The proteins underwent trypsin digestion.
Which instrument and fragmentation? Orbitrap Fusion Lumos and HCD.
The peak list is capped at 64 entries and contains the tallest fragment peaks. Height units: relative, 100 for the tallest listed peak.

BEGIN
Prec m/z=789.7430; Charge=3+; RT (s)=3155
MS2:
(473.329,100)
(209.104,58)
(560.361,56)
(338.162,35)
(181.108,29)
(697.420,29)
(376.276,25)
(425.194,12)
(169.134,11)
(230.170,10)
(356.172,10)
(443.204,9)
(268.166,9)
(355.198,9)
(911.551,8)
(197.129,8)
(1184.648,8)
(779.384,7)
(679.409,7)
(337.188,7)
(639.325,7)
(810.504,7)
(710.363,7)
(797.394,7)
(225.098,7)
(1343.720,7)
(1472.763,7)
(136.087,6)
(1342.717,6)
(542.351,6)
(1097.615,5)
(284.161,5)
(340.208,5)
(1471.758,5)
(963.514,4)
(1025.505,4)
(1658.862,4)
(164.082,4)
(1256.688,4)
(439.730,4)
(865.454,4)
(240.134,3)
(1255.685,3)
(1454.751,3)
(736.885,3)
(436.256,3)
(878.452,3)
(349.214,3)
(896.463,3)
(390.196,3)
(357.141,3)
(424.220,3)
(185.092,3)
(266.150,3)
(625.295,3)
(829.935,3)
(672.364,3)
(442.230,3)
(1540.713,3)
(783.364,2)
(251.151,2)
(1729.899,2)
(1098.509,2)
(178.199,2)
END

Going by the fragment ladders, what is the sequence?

In neutral form, the 3+ precursor at m/z 789.7430 has a mass of 2366.207 Da.

y series, C-terminal residue first, counted from water plus a proton (19.018):
y1 376.276: +357.258 = K(+229.16)
y2 473.329: +97.053 = P
y3 560.361: +87.032 = S
y4 697.420: +137.059 = H
y5 810.504: +113.084 = L/I
y6 911.551: +101.047 = T
y ion 1097.615: +186.064 = tentatively W, or A + D, or E + G, order unknown
y ion 1184.648: +87.033 = S
y ion 1255.685: +71.037 = A
y ion 1342.717: +87.032 = S
y ion 1471.758: +129.041 = E
From the last y ion up to MH+: 895.46 = a gap, not read here

b fragments, read from the N-terminus, starting with one proton (1.007):
b2 209.104: +208.097 = tentatively A + H, order unknown
b3 356.172: +147.068 = F
b4 443.204: +87.032 = S
b6 639.325: +196.121 = tentatively P + V, order unknown
b7 710.363: +71.038 = A
b8 797.394: +87.031 = S
b9 896.463: +99.069 = V
b10 1025.505: +129.042 = E

Together the steps give {208.097}FS{196.121}ASVESAS{186.064}TLHSPK[+229.1629], with each open stretch written as its mass. Each L may be isoleucine.

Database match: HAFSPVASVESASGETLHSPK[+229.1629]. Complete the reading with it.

208.097 Da is HA, whose residues add up to 208.096.
196.121 Da is PV, whose residues add up to 196.121.
186.064 Da is GE, whose residues add up to 186.064.
Whole peptide: calculated 2366.207 Da, measured 2366.207.

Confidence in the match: very strong, 99%
Peak labels: y1 376.276, y2 473.329, y3 560.361, y4 697.420, y4++ 349.214, y5 810.504, y6 911.551, y8 1097.615, y9 1184.648, y10 1255.685, y11 1342.717, y12 1471.758, b2 209.104, b3 356.172, b4 443.204, b6 639.325, b7 710.363, b8 797.394, b9 896.463, b10 1025.505, y3-H2O 542.351, y4-H2O 679.409, y4-H2O++ 340.208, b3-H2O 338.162, b4-H2O 425.194, b8-H2O 779.384, b8-H2O++ 390.196, b9-H2O 878.452, b9-H2O++ 439.730, a2 181.108, PV-CO internal 169.134, SP internal 185.092, PV internal 197.129, HS internal 225.098, LH internal 251.151, SPV-H2O internal 266.150, PVA internal 268.166, SPV internal 284.161, SPVA internal 355.198, intact tag 230.170, y10 isotope 1256.688, y11 isotope 1343.720, y12 isotope 1472.763